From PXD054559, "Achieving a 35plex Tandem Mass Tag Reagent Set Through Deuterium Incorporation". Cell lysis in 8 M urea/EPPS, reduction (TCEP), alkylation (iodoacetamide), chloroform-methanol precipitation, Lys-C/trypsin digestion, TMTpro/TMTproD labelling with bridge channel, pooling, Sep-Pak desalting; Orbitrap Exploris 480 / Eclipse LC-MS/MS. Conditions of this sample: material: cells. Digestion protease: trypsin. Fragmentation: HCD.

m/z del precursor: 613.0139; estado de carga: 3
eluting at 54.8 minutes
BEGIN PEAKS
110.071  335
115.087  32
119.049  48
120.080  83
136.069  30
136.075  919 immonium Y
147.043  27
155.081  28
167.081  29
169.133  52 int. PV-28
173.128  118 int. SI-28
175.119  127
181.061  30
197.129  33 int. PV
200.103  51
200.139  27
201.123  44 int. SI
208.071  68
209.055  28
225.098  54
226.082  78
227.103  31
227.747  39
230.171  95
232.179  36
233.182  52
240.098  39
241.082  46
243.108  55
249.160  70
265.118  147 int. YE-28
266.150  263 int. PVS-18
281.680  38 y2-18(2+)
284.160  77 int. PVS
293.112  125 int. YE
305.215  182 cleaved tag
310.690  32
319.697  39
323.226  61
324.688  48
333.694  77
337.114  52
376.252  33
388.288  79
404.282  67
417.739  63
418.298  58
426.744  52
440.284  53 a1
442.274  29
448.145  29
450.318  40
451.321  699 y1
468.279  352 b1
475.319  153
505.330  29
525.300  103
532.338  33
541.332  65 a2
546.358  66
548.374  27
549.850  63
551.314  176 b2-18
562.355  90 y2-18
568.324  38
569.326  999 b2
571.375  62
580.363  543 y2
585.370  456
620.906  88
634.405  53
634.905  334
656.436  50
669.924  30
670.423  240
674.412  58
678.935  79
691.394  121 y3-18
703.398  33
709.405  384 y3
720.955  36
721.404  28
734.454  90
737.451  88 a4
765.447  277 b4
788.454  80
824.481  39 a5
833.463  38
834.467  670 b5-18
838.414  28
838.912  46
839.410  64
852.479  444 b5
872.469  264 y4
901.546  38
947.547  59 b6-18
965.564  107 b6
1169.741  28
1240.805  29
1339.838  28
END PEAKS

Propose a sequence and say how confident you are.
[TMTpro]-YTPVSIYEEK[TMTpro]
Estimated probability: 99%